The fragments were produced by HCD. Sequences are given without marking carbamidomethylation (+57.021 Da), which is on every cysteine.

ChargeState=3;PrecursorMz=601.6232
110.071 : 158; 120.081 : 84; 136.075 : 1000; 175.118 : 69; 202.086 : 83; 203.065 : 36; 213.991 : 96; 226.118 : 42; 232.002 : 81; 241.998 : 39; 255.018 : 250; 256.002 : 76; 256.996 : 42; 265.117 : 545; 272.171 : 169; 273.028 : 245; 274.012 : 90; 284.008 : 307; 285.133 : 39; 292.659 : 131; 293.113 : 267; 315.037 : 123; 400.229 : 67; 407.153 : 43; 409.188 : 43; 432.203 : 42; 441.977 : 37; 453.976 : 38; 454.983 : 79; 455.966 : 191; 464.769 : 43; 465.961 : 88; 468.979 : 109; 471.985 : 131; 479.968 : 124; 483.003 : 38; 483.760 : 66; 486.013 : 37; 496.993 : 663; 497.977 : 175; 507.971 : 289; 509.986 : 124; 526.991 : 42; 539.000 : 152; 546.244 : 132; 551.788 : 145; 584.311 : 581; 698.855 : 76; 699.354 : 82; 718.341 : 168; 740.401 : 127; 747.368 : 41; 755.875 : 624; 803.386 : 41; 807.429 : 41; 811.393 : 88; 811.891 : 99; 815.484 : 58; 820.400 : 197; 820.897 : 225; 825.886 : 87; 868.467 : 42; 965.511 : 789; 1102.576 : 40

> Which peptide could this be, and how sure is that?
YENFFHPQGVPSPQR (99%)

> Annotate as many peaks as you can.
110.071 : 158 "imm H"; 120.081 : 84 "imm F"; 136.075 : 1000 "imm Y"; 175.118 : 69 "y1"; 202.086 : 83 "?"; 203.065 : 36 "?"; 213.991 : 96 "?"; 226.118 : 42 "int PQ"; 232.002 : 81 "?"; 241.998 : 39 "?"; 255.018 : 250 "?"; 256.002 : 76 "?"; 256.996 : 42 "?"; 265.117 : 545 "a2"; 272.171 : 169 "?"; 273.028 : 245 "?"; 274.012 : 90 "?"; 284.008 : 307 "?"; 285.133 : 39 "int FH"; 292.659 : 131 "y5++"; 293.113 : 267 "b2"; 315.037 : 123 "?"; 400.229 : 67 "y3"; 407.153 : 43 "b3"; 409.188 : 43 "int NFF"; 432.203 : 42 "int FFH"; 441.977 : 37 "?"; 453.976 : 38 "?"; 454.983 : 79 "?"; 455.966 : 191 "?"; 464.769 : 43 "?"; 465.961 : 88 "?"; 468.979 : 109 "?"; 471.985 : 131 "?"; 479.968 : 124 "?"; 483.003 : 38 "?"; 483.760 : 66 "?"; 486.013 : 37 "?"; 496.993 : 663 "?"; 497.977 : 175 "?"; 507.971 : 289 "?"; 509.986 : 124 "?"; 526.991 : 42 "?"; 539.000 : 152 "?"; 546.244 : 132 "int NFFH"; 551.788 : 145 "y10++"; 584.311 : 581 "y5"; 698.855 : 76 "y12++"; 699.354 : 82 "y12++ isotope"; 718.341 : 168 "?"; 740.401 : 127 "y7"; 747.368 : 41 "y13-NH3++"; 755.875 : 624 "y13++"; 803.386 : 41 "?"; 807.429 : 41 "?"; 811.393 : 88 "y14-H2O++"; 811.891 : 99 "y14-NH3++"; 815.484 : 58 "?"; 820.400 : 197 "y14++"; 820.897 : 225 "y14++ isotope"; 825.886 : 87 "?"; 868.467 : 42 "y8"; 965.511 : 789 "y9"; 1102.576 : 40 "y10"

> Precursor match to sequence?
Error in ppm: -3.2 (calculated m/z 601.6251).